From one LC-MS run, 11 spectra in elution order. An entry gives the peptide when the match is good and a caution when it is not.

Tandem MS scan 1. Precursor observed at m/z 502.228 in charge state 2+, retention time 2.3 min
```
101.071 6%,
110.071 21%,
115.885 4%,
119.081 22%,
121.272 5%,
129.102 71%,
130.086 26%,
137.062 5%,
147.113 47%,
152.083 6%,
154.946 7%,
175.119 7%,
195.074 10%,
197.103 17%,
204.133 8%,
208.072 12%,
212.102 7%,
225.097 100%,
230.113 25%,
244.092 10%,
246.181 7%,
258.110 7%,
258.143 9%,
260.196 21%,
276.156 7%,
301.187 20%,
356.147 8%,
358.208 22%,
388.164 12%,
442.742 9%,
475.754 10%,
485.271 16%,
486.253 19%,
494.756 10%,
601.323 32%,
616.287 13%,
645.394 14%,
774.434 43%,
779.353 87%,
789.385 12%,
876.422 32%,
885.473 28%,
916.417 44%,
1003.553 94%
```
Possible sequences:
1. SHYEEGPGK (99%)
Fragment annotation: {"225.097": "b2", "779.353": "y7", "129.102": "y1-H2O", "147.113": "y1", "916.417": "y8", "130.086": "y1-NH3", "358.208": "y4", "110.071": "imm(H)", "301.187": "y3", "197.103": "a2", "616.287": "y6", "388.164": "b3", "204.133": "y2", "212.102": "int. GPG"}

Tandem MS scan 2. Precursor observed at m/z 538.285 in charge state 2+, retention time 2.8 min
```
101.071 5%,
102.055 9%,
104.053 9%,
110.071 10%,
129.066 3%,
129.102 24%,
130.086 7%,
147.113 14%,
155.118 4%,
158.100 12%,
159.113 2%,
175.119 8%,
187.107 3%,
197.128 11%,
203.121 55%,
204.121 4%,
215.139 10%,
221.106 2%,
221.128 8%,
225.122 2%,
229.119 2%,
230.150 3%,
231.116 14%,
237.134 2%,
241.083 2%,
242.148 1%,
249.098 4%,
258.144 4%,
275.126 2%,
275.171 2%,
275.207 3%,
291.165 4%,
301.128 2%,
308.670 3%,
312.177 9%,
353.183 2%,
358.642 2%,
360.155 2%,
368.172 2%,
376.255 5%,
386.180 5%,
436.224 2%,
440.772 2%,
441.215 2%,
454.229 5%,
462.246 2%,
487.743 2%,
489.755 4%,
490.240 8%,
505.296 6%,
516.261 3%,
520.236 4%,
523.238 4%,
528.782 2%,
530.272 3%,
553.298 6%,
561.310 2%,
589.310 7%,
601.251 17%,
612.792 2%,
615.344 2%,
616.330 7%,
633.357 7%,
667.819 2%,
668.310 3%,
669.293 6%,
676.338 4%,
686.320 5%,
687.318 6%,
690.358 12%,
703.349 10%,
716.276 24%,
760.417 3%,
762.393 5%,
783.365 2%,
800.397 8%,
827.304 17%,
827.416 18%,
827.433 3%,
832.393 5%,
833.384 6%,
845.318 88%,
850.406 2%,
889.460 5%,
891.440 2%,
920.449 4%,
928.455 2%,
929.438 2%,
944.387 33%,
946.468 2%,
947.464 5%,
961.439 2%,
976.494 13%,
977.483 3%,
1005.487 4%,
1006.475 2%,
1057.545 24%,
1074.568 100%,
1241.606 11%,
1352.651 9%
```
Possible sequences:
1. KEETKSEPK (70%)
2. VSEEENLKK (15%)
Fragment annotation under the best match: {"129.102": "y1-H2O", "147.113": "y1", "703.349": "b6", "102.055": "imm(E)", "130.086": "y1-NH3", "616.330": "b5", "947.464": "y8", "832.393": "b7", "258.144": "b2", "308.670": "b5 2+", "230.150": "a2"}

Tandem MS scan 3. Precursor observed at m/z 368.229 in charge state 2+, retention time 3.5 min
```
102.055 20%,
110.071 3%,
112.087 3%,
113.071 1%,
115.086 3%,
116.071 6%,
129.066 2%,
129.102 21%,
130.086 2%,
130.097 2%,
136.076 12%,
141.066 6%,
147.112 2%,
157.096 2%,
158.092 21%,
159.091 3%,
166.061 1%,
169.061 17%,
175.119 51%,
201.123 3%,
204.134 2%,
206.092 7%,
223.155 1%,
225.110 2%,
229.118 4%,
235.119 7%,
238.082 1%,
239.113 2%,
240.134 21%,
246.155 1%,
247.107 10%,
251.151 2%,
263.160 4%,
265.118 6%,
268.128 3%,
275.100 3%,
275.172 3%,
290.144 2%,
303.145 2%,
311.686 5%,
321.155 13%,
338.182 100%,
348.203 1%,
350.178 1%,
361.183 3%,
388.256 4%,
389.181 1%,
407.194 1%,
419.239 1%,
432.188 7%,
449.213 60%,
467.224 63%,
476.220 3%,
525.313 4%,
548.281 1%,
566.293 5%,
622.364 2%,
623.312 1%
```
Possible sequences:
1. IPHLAGK (90%)
Fragment annotation: {"129.102": "y1-H2O", "311.686": "y6 2+", "263.160": "y5 2+", "388.256": "y4", "525.313": "y5", "110.071": "imm(H)", "275.172": "y3", "204.134": "y2", "622.364": "y6", "147.112": "y1", "130.086": "y1-NH3", "348.203": "b3"}

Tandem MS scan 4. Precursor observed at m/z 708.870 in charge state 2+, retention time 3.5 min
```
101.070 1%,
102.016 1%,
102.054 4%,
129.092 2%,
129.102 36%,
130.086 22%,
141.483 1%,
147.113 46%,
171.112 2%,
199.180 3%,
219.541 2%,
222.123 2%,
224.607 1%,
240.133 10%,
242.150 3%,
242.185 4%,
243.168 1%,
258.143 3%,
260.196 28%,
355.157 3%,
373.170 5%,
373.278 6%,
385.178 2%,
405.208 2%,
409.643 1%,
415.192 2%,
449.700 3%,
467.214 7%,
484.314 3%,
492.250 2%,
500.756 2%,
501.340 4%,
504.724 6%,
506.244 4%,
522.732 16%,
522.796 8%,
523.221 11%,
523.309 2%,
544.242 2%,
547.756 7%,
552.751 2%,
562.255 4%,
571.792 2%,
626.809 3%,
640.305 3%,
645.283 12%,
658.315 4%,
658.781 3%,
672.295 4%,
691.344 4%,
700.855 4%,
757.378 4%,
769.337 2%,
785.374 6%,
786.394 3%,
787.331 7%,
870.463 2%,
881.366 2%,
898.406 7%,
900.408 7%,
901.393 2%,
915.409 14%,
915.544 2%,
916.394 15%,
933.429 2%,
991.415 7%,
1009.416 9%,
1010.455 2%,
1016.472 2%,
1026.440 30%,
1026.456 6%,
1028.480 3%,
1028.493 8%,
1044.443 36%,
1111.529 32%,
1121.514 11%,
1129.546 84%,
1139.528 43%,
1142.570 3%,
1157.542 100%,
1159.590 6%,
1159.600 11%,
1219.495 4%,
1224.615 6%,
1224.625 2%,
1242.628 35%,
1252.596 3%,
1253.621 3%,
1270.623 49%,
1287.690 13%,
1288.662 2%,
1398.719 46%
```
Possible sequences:
1. EKDEREEQLIK (98%)
Fragment annotation: {"1157.542": "b9", "1129.546": "a9", "1270.623": "b10", "147.113": "y1", "1139.528": "b9-H2O", "129.102": "y1-H2O", "1044.443": "b8", "1242.628": "a10", "260.196": "y2", "130.086": "y1-NH3", "522.732": "b8 2+", "916.394": "b7", "1287.690": "y10", "1159.600": "y9", "240.133": "b2-H2O", "522.796": "y8 2+", "898.406": "b7-H2O", "373.278": "y3", "1026.456": "b8-H2O", "373.170": "b3", "501.340": "y4", "242.185": "y2-H2O", "102.054": "a1", "658.315": "b5", "626.809": "b10-H2O 2+", "1253.621": "b10-NH3", "355.157": "b3-H2O", "1252.596": "b10-H2O", "242.150": "int. QL", "1142.570": "y9-NH3", "484.314": "y4-NH3", "258.143": "b2", "449.700": "b7-H2O 2+", "640.305": "b5-H2O", "769.337": "b6-H2O", "385.178": "b6-H2O 2+", "415.192": "int. ERE", "571.792": "y9-NH3 2+", "243.168": "y2-NH3", "101.070": "imm(Q)"}

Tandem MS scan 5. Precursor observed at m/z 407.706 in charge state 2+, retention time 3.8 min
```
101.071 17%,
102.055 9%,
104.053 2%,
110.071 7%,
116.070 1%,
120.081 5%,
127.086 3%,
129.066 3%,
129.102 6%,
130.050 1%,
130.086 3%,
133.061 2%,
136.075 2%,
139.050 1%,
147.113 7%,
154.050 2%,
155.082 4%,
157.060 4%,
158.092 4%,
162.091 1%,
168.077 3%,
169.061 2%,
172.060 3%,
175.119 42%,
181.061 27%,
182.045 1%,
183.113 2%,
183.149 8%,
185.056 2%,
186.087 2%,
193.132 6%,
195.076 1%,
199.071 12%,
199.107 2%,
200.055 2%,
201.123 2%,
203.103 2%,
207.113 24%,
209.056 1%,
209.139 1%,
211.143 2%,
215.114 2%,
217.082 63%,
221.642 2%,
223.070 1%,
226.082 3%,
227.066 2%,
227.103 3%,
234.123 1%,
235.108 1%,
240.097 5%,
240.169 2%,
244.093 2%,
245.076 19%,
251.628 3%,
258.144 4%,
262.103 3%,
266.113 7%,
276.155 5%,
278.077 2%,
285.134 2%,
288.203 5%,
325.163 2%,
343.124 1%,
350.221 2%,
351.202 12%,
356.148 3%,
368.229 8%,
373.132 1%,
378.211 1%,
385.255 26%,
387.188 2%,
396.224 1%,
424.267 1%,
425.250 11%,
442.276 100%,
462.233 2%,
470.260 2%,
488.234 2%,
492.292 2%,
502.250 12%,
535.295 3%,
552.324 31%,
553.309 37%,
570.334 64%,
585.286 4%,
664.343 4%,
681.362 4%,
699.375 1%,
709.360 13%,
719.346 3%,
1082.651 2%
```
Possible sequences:
1. DEQGPIR (99%)
Fragment annotation: {"442.276": "y4", "570.334": "y5", "217.082": "a2", "175.119": "y1", "553.309": "y5-NH3", "385.255": "y3", "245.076": "b2", "101.071": "imm(Q)", "425.250": "y4-NH3", "102.055": "imm(E)", "368.229": "y3-NH3", "183.149": "int. PI-CO", "288.203": "y2", "155.082": "int. GP", "158.092": "y1-NH3", "681.362": "y6-H2O", "127.086": "int. GP-CO", "211.143": "int. PI", "186.087": "int. QG", "221.642": "y4 2+", "227.066": "b2-H2O", "373.132": "b3", "699.375": "y6", "396.224": "int. QGPI", "424.267": "y4-H2O"}

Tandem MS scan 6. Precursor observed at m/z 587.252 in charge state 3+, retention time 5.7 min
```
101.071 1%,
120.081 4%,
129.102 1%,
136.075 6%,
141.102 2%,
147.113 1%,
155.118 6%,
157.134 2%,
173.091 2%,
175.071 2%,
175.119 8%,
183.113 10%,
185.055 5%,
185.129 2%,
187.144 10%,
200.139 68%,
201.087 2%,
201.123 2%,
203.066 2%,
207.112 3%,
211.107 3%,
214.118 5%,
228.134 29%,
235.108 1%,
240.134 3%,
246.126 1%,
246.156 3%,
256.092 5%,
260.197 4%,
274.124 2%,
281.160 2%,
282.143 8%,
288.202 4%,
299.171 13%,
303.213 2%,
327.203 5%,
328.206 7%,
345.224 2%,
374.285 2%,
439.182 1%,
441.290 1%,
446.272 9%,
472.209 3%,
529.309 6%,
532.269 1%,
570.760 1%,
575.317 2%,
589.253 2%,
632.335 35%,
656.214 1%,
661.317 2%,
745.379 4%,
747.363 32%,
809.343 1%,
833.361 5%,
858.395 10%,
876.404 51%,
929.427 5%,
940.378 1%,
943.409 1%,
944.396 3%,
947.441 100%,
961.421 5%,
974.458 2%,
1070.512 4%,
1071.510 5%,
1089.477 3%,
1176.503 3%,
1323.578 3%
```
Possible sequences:
1. DSAYFSDNDSEPEKR (90%)
Fragment annotation: {"175.119": "y1", "136.075": "imm(Y)", "529.309": "y4", "256.092": "b3-H2O", "185.055": "b2-H2O", "120.081": "imm(F)", "745.379": "y6", "1323.578": "y11", "1176.503": "y10", "1089.477": "y9", "203.066": "b2", "974.458": "y8", "175.071": "a2", "303.213": "y2"}

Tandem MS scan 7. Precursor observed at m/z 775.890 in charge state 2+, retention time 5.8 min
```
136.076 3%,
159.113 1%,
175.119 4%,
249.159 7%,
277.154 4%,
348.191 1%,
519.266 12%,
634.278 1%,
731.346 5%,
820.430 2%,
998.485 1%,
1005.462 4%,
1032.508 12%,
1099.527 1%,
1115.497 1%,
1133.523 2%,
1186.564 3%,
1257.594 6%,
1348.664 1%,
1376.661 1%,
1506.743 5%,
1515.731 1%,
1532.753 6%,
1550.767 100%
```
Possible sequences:
1. YIASTQRPDGTWR (90%)
Fragment annotation: {"1550.767": "precursor", "519.266": "y4", "1032.508": "b9", "249.159": "a2", "1257.594": "y11-NH3", "731.346": "y6", "175.119": "y1", "277.154": "b2", "136.076": "imm(Y)", "1186.564": "y10-NH3", "820.430": "b7", "998.485": "y8-NH3", "1348.664": "a12", "1376.661": "b12", "1099.527": "y9-NH3", "348.191": "b3"}

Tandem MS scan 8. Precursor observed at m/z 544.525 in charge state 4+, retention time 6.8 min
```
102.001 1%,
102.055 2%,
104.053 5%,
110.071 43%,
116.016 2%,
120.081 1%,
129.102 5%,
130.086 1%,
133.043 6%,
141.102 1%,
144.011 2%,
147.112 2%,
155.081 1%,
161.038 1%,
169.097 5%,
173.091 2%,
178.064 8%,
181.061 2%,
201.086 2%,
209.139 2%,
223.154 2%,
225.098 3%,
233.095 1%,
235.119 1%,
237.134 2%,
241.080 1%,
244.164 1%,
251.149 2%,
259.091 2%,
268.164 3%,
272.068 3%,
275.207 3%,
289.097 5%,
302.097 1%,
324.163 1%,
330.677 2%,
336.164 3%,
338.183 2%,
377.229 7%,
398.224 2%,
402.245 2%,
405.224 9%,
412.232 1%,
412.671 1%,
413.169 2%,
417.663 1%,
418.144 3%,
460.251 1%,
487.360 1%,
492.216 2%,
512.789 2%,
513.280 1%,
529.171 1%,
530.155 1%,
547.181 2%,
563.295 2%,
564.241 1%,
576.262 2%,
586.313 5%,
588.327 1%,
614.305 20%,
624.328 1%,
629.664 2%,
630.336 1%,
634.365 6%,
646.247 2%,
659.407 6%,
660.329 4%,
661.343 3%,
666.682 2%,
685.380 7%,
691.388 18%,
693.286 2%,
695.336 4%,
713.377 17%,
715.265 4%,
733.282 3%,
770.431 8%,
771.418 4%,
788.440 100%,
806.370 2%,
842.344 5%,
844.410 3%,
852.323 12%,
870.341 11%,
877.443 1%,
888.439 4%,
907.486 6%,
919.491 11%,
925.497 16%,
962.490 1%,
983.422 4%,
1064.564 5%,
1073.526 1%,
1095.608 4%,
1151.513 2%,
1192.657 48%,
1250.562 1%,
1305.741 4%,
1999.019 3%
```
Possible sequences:
1. C[Carbamidomethyl]QEEVSHIPAVHPGSFRPK (99%)
Fragment annotation: {"788.440": "y7", "1192.657": "y11", "110.071": "imm(H)", "691.388": "y6", "925.497": "y8", "852.323": "b7-H2O", "870.341": "b7", "405.224": "int. PAVH", "770.431": "y7-H2O", "133.043": "a1", "907.486": "y8-H2O", "634.365": "y5", "169.097": "int. PA", "842.344": "a7", "289.097": "b2", "129.102": "y1-H2O", "983.422": "b8", "1305.741": "y12", "715.265": "b6-H2O", "771.418": "y7-NH3", "1095.608": "y10", "225.098": "int. SH", "268.164": "int. PAV", "418.144": "b3", "272.068": "b2-NH3", "733.282": "b6", "251.149": "int. HI", "338.183": "int. SHI", "547.181": "b4", "147.112": "y1", "102.055": "imm(E)", "806.370": "b15-NH3 2+", "492.216": "b8 2+", "223.154": "int. HI-CO", "629.664": "y17 3+", "237.134": "int. VH", "512.789": "y9 2+", "576.262": "b10 2+", "209.139": "int. VH-CO", "259.091": "int. EE", "646.247": "b5", "398.224": "y11 3+", "1151.513": "b10", "120.081": "imm(F)", "141.102": "int. PA-CO", "530.155": "b4-NH3", "529.171": "b4-H2O", "155.081": "int. PG", "244.164": "y2", "241.080": "int. EE-H2O", "235.119": "int. HP", "130.086": "y1-NH3"}

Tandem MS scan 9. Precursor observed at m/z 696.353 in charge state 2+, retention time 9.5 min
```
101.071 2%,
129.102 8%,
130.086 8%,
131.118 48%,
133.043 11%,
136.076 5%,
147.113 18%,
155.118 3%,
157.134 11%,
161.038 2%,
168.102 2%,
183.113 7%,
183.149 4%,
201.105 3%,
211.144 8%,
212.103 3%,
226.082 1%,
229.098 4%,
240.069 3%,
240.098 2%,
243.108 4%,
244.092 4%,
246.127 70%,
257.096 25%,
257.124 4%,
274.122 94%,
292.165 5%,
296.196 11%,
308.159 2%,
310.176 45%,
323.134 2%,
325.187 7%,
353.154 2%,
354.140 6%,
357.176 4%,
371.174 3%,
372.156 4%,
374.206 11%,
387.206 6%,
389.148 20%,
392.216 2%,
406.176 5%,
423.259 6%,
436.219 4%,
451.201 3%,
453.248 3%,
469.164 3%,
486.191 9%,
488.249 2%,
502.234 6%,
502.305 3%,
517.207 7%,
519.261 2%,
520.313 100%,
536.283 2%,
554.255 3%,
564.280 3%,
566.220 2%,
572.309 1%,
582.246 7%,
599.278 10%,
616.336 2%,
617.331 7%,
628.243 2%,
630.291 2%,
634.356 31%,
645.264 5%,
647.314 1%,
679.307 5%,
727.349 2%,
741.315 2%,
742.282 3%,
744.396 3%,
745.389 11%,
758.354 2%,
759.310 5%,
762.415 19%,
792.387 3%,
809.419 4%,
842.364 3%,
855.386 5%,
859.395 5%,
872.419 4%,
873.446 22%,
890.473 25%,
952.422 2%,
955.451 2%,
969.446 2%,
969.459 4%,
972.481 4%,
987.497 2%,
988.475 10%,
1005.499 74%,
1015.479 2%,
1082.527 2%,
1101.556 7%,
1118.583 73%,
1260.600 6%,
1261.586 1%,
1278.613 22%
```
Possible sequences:
1. IC[Carbamidomethyl]LDQQNPLYK (99%)
Fragment annotation: {"520.313": "y4", "274.122": "b2", "1005.499": "y8", "1118.583": "y9", "246.127": "a2", "310.176": "y2", "634.356": "y5", "890.473": "y7", "873.446": "y7-NH3", "1278.613": "y10", "389.148": "int. C[Carbamidomethyl]LD", "762.415": "y6", "147.113": "y1", "133.043": "imm(C(cam))", "745.389": "y6-NH3", "374.206": "int. PLY", "988.475": "y8-NH3", "486.191": "int. DQQN", "130.086": "y1-NH3", "129.102": "y1-H2O", "211.144": "int. PL", "517.207": "int. C[Carbamidomethyl]LDQ", "325.187": "int. NPL", "1101.556": "y9-NH3", "617.331": "y5-NH3", "502.234": "b4", "423.259": "y3", "387.206": "b3", "1260.600": "y10-H2O", "136.076": "imm(Y)", "292.165": "y2-H2O", "244.092": "int. DQ", "357.176": "int. LDQ", "243.108": "int. QN", "183.149": "int. PL-CO", "257.124": "int. QQ", "453.248": "int. QNPL", "212.103": "int. NP", "502.305": "y4-H2O", "952.422": "b8-NH3", "488.249": "int. NPLY", "758.354": "b6", "630.291": "b5", "101.071": "imm(Q)", "969.446": "b8", "1082.527": "b9", "987.497": "y8-H2O", "1261.586": "y10-NH3"}

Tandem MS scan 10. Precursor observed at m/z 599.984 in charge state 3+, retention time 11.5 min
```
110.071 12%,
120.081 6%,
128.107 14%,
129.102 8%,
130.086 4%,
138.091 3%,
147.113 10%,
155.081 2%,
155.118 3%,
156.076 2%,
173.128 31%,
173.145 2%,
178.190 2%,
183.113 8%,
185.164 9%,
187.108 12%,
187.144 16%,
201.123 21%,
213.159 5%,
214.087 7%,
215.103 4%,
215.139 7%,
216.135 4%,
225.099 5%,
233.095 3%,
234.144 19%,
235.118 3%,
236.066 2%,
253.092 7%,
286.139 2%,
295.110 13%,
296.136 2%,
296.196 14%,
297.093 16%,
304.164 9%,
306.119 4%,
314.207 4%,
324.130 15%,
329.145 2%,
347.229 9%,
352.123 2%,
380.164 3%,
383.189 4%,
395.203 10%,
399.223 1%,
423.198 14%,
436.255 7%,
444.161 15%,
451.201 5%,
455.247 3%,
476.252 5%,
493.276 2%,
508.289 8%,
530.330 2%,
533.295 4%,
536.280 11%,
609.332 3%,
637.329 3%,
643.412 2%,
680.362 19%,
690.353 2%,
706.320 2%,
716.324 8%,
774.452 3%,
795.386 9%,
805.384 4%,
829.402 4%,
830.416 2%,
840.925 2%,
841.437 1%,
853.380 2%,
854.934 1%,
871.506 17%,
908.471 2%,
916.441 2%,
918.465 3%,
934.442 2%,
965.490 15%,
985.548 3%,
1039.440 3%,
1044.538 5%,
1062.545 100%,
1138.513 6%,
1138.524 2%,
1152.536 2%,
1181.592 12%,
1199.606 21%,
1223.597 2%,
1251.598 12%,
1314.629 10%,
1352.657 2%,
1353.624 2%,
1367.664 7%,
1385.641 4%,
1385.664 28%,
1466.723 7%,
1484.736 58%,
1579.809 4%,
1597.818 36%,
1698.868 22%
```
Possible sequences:
1. VTIVADHPGIDFGELSK (99%)
Fragment annotation: {"1062.545": "y10", "1484.736": "y14", "1597.818": "y15", "173.128": "a2", "1385.664": "y13", "1698.868": "y16", "201.123": "b2", "1199.606": "y11", "234.144": "y2", "680.362": "y6", "187.144": "int. TI-CO", "965.490": "y9", "324.130": "int. ADH", "423.198": "int. VADH", "296.196": "b3-H2O", "1181.592": "y11-H2O", "110.071": "imm(H)", "1314.629": "y12", "147.113": "y1", "347.229": "y3", "185.164": "int. IV-CO", "795.386": "y7", "129.102": "y1-H2O", "183.113": "b2-H2O", "215.139": "int. TI", "253.092": "int. DH", "1466.723": "y14-H2O", "1367.664": "y13-H2O", "120.081": "imm(F)", "1044.538": "y10-H2O", "213.159": "int. IV", "225.099": "int. DH-CO", "383.189": "int. PGID", "533.295": "y5", "1579.809": "y15-H2O", "216.135": "y2-H2O", "130.086": "y1-NH3", "314.207": "b3", "985.548": "b10-H2O", "235.118": "int. HP", "908.471": "y8", "155.081": "int. PG", "493.276": "b10-H2O 2+", "286.139": "int. VAD", "840.925": "y16-H2O 2+", "399.223": "int. IVAD"}

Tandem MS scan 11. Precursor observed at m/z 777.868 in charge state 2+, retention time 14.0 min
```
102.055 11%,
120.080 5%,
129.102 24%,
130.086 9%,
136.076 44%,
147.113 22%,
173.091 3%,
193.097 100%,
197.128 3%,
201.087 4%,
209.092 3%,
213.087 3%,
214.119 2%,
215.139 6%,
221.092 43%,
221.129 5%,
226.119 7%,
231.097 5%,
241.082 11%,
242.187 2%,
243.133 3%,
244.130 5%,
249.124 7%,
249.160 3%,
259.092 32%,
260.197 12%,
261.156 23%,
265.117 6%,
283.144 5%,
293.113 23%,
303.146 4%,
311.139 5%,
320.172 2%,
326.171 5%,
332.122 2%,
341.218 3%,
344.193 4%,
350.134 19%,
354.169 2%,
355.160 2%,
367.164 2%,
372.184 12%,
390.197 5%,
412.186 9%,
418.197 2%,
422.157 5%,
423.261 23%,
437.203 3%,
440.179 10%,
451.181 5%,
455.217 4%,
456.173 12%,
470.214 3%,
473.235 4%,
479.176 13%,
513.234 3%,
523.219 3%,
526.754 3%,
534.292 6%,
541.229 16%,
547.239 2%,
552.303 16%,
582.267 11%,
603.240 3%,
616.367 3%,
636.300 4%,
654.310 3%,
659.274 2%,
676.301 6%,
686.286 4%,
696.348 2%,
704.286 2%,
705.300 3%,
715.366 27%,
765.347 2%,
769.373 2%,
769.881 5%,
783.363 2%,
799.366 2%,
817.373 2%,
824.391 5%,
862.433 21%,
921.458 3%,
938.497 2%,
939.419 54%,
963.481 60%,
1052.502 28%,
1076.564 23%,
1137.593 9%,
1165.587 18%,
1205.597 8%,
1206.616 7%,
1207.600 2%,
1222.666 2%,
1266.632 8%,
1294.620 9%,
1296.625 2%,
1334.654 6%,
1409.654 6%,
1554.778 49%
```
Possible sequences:
1. GYEEITFYEYLK (99%)
Fragment annotation: {"193.097": "a2", "963.481": "y7", "136.076": "imm(Y)", "221.092": "b2", "259.092": "int. EE", "715.366": "y5", "129.102": "y1-H2O", "293.113": "int. YE", "423.261": "y3", "1076.564": "y8", "147.113": "y1", "862.433": "y6", "350.134": "b3", "541.229": "int. TFYE", "552.303": "y4", "479.176": "b4", "456.173": "int. YEY", "260.197": "y2", "241.082": "int. EE-H2O", "102.055": "imm(E)", "440.179": "int. FYE", "130.086": "y1-NH3", "412.186": "int. TFY", "1205.597": "y9", "249.124": "int. TF", "1334.654": "y10", "265.117": "int. YE-CO", "215.139": "int. IT", "534.292": "y4-H2O", "120.080": "imm(F)", "451.181": "a4", "283.144": "int. FY-CO", "311.139": "int. FY", "422.157": "int. YEE", "231.097": "int. EE-CO", "221.129": "int. TF-CO", "473.235": "y7-H2O 2+", "243.133": "int. EI", "603.240": "int. FYEY", "197.128": "int. IT-H2O", "242.187": "y2-H2O", "332.122": "b3-H2O"}

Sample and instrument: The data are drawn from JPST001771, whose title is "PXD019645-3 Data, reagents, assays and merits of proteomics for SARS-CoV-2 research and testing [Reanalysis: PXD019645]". Digestion enzyme: trypsin. Instrument of acquisition: Orbitrap Fusion Lumos.